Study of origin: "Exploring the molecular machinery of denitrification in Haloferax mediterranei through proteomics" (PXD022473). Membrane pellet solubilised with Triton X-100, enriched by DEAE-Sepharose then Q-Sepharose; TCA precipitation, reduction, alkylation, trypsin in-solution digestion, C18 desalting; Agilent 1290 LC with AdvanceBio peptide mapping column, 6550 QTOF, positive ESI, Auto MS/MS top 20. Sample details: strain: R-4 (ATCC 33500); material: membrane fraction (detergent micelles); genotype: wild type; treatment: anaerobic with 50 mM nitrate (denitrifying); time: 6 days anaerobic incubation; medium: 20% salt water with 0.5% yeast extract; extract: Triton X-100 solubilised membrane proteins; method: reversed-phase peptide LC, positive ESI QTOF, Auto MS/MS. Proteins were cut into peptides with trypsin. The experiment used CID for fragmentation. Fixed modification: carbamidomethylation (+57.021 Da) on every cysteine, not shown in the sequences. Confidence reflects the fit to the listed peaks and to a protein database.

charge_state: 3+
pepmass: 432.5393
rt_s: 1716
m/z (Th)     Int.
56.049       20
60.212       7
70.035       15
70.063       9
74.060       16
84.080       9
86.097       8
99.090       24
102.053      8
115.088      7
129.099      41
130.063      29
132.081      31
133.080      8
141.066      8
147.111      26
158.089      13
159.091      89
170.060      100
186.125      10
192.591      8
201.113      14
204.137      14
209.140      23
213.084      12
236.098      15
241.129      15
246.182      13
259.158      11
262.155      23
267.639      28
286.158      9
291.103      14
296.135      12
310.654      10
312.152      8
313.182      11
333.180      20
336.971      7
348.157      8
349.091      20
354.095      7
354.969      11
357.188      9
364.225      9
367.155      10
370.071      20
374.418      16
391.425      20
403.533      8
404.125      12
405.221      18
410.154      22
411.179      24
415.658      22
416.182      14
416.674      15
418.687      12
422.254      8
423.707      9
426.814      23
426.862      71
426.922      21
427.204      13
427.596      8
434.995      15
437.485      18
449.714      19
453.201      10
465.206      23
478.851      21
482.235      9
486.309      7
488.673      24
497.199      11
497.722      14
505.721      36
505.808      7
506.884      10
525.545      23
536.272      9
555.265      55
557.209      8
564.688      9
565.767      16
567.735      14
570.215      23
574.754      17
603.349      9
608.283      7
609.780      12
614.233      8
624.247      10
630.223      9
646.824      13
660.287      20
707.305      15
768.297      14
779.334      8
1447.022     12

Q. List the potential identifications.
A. WVNVHPDN[+0.9840]GEK (prob. 95%)

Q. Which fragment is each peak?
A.
- Imm-P, 70.063
- y_1^2, 74.060
- Imm-K-17, 84.080
- y_1, 147.111
- y_3-18^2, 158.089
- Imm-W, 159.091
- b_2, 286.158
- y_3, 333.180
- p-17^3, 426.862
- b_4-17, 482.235
- y_9^2, 505.721
- y_10^2, 555.265
- y_6, 660.287
- y_7-18, 779.334

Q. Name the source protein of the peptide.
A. Alanine dehydrogenase (ocd1, I3R1P5), residues 73 to 83.

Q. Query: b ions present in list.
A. b2.